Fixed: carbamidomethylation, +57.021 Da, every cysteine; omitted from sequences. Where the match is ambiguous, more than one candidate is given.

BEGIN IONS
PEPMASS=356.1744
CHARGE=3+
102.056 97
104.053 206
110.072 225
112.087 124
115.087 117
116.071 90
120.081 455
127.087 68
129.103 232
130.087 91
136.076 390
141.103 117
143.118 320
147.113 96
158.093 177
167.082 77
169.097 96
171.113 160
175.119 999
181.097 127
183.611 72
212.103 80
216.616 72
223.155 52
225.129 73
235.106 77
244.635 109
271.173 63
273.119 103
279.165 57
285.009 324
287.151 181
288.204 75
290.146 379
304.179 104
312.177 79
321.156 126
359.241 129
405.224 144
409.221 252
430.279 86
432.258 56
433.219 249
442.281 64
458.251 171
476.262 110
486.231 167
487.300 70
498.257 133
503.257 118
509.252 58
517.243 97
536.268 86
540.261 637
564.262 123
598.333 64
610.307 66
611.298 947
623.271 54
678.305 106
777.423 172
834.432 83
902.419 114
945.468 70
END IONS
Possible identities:
1. FREMNVDR (0.99)
Theoretical neutral mass: 1065.5026 Da
Matched intensity: 37%
Backbone bonds with an ion: 6 of 7
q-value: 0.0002
Protein: C3H1-type domain-containing protein (Tb11.46.0009, Q386W1)
Position in protein: 21-28
Measured neutral mass: 1065.501 Da
Residues the ladder does not order: F1-R2
Identified fragments: 175.119 y1; 120.081 immonium F; 290.146 y2; 433.219 b3; 104.053 immonium M; 287.151 b2-NH3; 158.093 y1-NH3; 486.231 y4-NH3; 405.224 a3; 112.087 immonium R-NH3; 564.262 b4; 503.257 y4; 902.419 y7-NH3; 678.305 b5; 304.179 b2; 273.119 y2-NH3; 102.056 immonium E; 536.268 a4; 212.103 y5(3+)

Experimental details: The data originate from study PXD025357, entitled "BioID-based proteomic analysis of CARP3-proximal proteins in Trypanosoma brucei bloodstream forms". Sample source (organism): Trypanosoma brucei. Experimental condition: material: cells; time: bloodstream form. Peptides were produced with trypsin as the protease. The spectra were recorded on Q Exactive. Fragments with a clear isotope pattern were recalculated as singly charged ions.